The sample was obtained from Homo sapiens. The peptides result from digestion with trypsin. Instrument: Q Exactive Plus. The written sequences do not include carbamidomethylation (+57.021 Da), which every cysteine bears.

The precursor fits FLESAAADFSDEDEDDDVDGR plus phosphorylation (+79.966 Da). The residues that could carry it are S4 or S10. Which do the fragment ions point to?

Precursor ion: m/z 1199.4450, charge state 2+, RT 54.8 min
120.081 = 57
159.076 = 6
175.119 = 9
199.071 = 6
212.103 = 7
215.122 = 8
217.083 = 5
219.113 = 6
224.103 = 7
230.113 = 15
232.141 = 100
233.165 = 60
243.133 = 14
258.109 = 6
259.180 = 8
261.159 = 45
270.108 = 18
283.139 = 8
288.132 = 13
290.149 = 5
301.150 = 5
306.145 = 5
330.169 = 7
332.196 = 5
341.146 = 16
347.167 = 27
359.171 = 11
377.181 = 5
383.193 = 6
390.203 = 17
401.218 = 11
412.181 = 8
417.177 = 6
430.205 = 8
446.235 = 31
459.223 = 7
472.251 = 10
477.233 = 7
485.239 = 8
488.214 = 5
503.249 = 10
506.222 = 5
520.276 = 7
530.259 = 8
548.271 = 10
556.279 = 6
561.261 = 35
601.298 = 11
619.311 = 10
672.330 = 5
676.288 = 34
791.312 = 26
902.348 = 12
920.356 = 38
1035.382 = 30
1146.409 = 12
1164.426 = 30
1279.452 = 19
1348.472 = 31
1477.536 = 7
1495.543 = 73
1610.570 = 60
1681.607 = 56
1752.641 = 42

Site: S10. Peptide: FLESAAADFS[+79.9663]DEDEDDDVDGR. Fits S10, not S4: b4 at 477.233, b5 at 548.271 and b6 at 619.311.

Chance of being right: 99%
Matched peaks: y1 (175.119); y2 (232.141); y3 (347.167); y4 (446.235); y5 (561.261); y6 (676.288); y7 (791.312); y8 (920.356); y9 (1035.382); y10 (1164.426); y11 (1279.452); b2 (261.159); b3 (390.203); b4 (477.233); b5 (548.271); b6 (619.311); y8-H2O (902.348); y10-H2O (1146.409); y12-H3PO4 (1348.472); y13-H3PO4 (1495.543); y14-H3PO4 (1610.570); y15-H3PO4 (1681.607); y16-H3PO4 (1752.641); b4-H2O (459.223); b5-H2O (530.259); b6-H2O (601.298); b7-H2O (672.330); a2 (233.165); a5 (520.276); SA internal (159.076); ES-H2O internal (199.071); SAA-H2O internal (212.103); ES internal (217.083); SAA internal (230.113); LE internal (243.133); AAD internal (258.109); SAAA internal (301.150); imm. F (120.081)